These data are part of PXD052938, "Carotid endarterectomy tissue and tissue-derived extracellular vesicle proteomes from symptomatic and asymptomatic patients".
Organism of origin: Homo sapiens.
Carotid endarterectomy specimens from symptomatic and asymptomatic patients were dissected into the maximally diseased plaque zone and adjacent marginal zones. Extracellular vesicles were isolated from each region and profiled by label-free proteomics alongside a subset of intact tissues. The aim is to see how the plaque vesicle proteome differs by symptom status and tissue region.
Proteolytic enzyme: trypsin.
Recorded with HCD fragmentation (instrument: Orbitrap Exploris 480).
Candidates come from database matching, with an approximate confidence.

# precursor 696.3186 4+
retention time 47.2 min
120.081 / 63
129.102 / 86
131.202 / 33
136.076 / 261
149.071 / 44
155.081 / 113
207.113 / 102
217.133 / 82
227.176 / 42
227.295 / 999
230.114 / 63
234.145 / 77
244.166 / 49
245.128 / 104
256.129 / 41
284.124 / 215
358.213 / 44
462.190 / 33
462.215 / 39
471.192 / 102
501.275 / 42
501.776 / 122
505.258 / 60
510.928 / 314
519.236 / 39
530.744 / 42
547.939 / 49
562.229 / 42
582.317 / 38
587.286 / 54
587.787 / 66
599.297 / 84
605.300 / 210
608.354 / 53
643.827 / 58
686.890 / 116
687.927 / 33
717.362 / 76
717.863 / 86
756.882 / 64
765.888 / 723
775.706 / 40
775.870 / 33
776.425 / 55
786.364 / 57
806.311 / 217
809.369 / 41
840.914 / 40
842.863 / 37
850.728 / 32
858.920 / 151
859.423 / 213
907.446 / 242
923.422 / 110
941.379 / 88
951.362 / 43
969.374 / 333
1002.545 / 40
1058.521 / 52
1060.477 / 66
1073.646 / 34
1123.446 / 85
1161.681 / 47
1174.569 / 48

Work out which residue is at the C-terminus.
That is lysine (K).

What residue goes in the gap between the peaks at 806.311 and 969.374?
Gap: 163.063 | Match: tyrosine (Y) | Residue mass: 163.063

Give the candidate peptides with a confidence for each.
  AYFHN[Deamidated]GDYPGEPFILHHSTSYNSK | probable

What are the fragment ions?
imm(F): 120.081
y1-H2O: 129.102
imm(Y): 136.076
PG internal: 155.081
a2: 207.113
PF-CO internal: 217.133
IL internal: 227.176
y2: 234.145
PF internal: 245.128
y4 2+: 256.129
PGE internal: 284.124
PFI internal: 358.213
y8 2+: 462.215
y13 3+: 510.928
b4: 519.236
y9 2+: 530.744
b10 2+: 562.229
y10 2+: 587.286
y10 2+ 13C: 587.787
y16 3+: 605.300
PFILH internal: 608.354
y11 2+: 643.827
y12 2+: 717.362
y12 2+ 13C: 717.863
y13-H2O 2+: 756.882
y13 2+: 765.888
y7: 786.364
b7: 806.311
y15 2+: 858.920
y15 2+ 13C: 859.423
y16 2+: 907.446
y8: 923.422
a8: 941.379
b8-H2O: 951.362
b8: 969.374
y9: 1060.477
b10: 1123.446

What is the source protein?
Receptor-type tyrosine-protein phosphatase C (PTPRC, P08575), residues 554 to 577.

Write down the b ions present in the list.
b4, b7, b8 and b10.

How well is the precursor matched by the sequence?
Compared with the calculated m/z (696.3188), the error amounts to -0.2 ppm.